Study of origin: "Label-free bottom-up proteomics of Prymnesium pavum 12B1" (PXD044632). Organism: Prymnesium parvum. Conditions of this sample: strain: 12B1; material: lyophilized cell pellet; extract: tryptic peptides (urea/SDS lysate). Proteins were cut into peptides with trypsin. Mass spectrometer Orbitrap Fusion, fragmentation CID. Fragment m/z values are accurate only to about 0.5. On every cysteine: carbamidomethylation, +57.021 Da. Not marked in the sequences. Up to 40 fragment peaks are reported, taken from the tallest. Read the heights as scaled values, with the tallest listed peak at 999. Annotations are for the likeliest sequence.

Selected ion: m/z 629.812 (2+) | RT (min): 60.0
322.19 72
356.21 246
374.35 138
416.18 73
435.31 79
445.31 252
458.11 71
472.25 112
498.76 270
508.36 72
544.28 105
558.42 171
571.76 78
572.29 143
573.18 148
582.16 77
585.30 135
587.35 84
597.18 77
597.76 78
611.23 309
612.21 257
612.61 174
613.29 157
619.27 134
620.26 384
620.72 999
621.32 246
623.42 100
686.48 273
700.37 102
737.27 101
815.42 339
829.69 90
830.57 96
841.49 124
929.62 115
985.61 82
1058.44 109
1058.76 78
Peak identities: 356.21 (y3-18), 374.35 (y3), 416.18 (a5), 445.31 (y4), 558.42 (y5), 573.18 (b6), 620.72 (p-18^2), 686.48 (y7), 815.42 (y8), 1058.44 (y11)
Top hit: AEGDAEGAIANLK
Estimated confidence: 99%
PTMs: none
Chemical formula: C52H87N15O21
Calculated mass: 1257.6201 Da
Intensity explained: 41%
Backbone bonds with an ion: 6 of 12
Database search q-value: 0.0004
Protein's organism: Prymnesium parvum
Residues the ladder does not order: A1-E2, G3-A5, G7-A8, N11-K13